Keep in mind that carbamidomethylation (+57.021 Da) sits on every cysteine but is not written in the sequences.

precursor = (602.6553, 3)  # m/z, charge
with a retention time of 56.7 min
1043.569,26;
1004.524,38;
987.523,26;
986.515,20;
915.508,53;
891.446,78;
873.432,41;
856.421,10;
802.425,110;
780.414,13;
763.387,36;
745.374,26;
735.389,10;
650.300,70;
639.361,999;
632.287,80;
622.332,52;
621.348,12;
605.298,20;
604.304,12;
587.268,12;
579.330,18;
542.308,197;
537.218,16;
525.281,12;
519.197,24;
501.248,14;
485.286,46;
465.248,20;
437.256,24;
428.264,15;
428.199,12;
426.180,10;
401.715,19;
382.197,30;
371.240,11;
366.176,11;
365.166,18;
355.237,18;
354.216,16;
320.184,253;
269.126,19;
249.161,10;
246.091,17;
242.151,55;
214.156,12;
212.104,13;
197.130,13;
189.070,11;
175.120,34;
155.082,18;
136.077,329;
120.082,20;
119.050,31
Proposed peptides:
- MGGFGSIIQLYPGGGPVR (confidence 99%)
PTMs: none | Molecular formula: C82H128N22O22S | Theoretical neutral mass: 1804.9294 Da | Observed mass: 1804.944 Da | Stretches of unproven order: M1-G2, F4-S6, P16-V17
Annotation: 120.082: Imm-F, 136.077: Imm-Y, 155.082: int. PG, 175.120: y1+, 189.070: b2+, 197.130: int. PV, 212.104: int. PGG, 214.156: int. IQ-CO, 242.151: int. IQ, 246.091: b3+, 269.126: int. PGGG, 320.184: y7++, 354.216: y3-NH3+, 355.237: int. IIQ, 371.240: y3+, 401.715: y8++, 428.264: y4+, 465.248: int. PGGGPV, 485.286: y5+, 525.281: y6-NH3+, 537.218: b6+, 542.308: y6+, 622.332: y7-NH3+, 632.287: b7-H2O+, 639.361: y7+, 650.300: b7+, 735.389: a8+, 745.374: b8-H2O+, 763.387: b8+, 802.425: y8+, 873.432: b9-H2O+, 891.446: b9+, 915.508: y9+, 986.515: b10-H2O+, 1004.524: b10+, 1043.569: y10+

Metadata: Sample source (organism): Homo sapiens. enzyme=trypsin. The peptide ions were fragmented by HCD.